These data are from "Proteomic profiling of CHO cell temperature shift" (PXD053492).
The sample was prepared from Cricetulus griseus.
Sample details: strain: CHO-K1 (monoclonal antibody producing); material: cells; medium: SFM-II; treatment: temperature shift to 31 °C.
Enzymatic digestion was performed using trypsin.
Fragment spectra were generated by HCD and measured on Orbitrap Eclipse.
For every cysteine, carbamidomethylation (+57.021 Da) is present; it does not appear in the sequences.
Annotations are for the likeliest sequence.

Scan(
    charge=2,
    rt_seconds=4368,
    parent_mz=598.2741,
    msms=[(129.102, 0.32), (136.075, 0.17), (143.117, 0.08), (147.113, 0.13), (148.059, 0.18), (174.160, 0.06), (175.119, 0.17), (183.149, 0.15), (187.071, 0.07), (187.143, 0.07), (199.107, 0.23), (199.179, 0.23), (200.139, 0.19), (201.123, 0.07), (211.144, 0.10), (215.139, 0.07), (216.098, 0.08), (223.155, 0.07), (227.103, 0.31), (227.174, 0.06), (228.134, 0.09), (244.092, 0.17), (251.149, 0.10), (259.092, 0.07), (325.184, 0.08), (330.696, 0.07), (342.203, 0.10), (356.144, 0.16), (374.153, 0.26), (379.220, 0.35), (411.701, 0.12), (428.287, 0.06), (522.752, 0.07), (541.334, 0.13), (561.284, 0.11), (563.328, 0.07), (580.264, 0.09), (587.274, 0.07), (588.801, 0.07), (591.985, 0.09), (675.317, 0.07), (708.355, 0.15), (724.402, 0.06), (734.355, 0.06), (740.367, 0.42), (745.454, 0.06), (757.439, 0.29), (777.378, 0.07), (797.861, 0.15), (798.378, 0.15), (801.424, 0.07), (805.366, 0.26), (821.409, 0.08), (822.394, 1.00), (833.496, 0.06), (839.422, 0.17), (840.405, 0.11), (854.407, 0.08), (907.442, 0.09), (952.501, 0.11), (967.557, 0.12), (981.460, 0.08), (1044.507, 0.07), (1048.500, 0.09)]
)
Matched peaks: y1 +E 148.059 | y3 +PE 374.153 | b5 561.284 | b6 +F 708.355 | b7 +N 822.394 | b7 2+ 411.701 | b9 +PE 1048.500 | y2-H2O 259.092 | y3-H2O 356.144 | b7-NH3 805.366
Potential peptides:
1) KPGMFFNPEE (60%)